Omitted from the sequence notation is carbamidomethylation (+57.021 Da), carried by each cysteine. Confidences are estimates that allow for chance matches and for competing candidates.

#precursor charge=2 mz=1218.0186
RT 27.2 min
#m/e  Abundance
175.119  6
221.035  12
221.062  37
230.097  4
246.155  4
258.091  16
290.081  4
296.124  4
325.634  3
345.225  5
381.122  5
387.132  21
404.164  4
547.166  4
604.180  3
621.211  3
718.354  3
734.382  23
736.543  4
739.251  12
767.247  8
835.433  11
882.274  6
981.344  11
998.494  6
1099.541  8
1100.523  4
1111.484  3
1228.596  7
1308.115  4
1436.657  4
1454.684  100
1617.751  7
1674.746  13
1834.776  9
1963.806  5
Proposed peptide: VDPCECGYPEETYTPYEVAR [near certain, 99%]
Molecular formula: C105H151N25O38S2; Mass error: +5.5 ppm; Intensity explained: 74%; Protein match: Photosensitized INA-labeled protein PHIL1 (BN1205_076060, A0A0F7V159); Position in protein: 130-149; Residues whose order the peaks leave open: V1-C4, P9-E10, P15-E17
Matched peaks: 175.119 is y1+, 230.097 is int PC-CO, 246.155 is y2+, 258.091 is int PC, 290.081 is int CE, 345.225 is y3+, 381.122 is int CGY, 387.132 is int PCE, 547.166 is int PCEC, 734.382 is y6+, 767.247 is int PCECGY, 835.433 is y7+, 981.344 is b8+, 998.494 is y8+, 1099.541 is y9+, 1228.596 is y10+, 1436.657 is y12-H2O+, 1454.684 is y12+, 1617.751 is y13+, 1674.746 is y14+, 1834.776 is y15+, 1963.806 is y16+

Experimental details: Sample species: Toxoplasma gondii RH. The proteins were cleaved with trypsin. Spectra were recorded on Q Exactive HF using HCD fragmentation.